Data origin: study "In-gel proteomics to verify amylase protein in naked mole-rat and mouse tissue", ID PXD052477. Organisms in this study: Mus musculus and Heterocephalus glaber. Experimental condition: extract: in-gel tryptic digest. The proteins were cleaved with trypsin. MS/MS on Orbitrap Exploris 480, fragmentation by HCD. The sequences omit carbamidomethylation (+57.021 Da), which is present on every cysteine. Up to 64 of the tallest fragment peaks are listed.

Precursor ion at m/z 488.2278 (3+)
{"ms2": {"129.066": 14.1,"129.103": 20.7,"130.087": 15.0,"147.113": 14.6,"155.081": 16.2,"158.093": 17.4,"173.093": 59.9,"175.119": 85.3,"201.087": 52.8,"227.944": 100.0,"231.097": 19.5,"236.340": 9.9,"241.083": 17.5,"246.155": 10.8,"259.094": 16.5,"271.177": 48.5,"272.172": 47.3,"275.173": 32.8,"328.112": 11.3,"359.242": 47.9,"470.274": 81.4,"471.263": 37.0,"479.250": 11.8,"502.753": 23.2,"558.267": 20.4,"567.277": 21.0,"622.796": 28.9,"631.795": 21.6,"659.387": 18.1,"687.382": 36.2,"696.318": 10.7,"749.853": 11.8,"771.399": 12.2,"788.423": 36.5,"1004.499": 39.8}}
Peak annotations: y1 (147.113); y2 (275.173); y5 (659.387); y6 (788.423); y8 (1004.499); y8^2 (502.753); y9^2 (567.277); y10^2 (631.795); y11^2 (696.318); b2 (201.087); y1-18 (129.103); y1-17 (130.087); y6-17 (771.399); y9-18^2 (558.267); y10-18^2 (622.796); a2 (173.093)
Candidate peptides:
#1 AEEESEEVREQK, 0.99
Modifications: none
Calculated monoisotopic mass: 1461.6583 Da
Precursor error: +2.2 ppm
Share of listed intensity explained: 40%
Bond coverage: 8 of 11